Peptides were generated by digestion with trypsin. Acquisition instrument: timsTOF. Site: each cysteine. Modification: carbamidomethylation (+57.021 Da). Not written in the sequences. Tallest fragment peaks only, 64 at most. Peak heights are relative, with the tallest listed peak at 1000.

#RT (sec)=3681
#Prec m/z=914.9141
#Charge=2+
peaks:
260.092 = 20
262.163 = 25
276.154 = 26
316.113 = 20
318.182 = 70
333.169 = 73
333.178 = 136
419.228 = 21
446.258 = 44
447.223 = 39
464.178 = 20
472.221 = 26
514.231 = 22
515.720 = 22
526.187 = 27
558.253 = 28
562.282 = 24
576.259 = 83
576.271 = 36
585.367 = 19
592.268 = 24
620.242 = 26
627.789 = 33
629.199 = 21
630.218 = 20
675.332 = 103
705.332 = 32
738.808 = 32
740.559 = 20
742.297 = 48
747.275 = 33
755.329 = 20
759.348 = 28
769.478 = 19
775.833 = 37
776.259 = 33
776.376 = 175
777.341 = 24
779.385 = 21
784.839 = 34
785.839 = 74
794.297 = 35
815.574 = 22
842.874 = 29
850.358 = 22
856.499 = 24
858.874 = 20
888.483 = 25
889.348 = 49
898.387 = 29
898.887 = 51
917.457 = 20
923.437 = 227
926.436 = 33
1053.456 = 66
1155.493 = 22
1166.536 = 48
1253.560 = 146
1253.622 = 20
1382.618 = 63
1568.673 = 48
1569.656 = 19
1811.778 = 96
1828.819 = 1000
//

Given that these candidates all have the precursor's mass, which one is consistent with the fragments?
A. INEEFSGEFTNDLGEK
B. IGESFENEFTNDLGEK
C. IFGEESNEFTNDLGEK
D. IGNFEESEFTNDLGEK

Choose C, IFGEESNEFTNDLGEK.

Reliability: very strong
Fragment annotation: 276.154 is y2 | 316.113 is internal GEE | 318.182 is b3 | 333.178 is y3 | 419.228 is a4 | 446.258 is y4 | 447.223 is b4 | 558.253 is b5-18 | 576.271 is b5 | 675.332 is y6 | 759.348 is y7-17 | 775.833 is y14-18^2 | 776.376 is y7 | 777.341 is b7 | 784.839 is y14^2 | 889.348 is b8-17 | 923.437 is y8 | 1053.456 is b9 | 1166.536 is y10 | 1253.560 is y11 | 1382.618 is y12 | 1568.673 is y14 | 1828.819 is precursor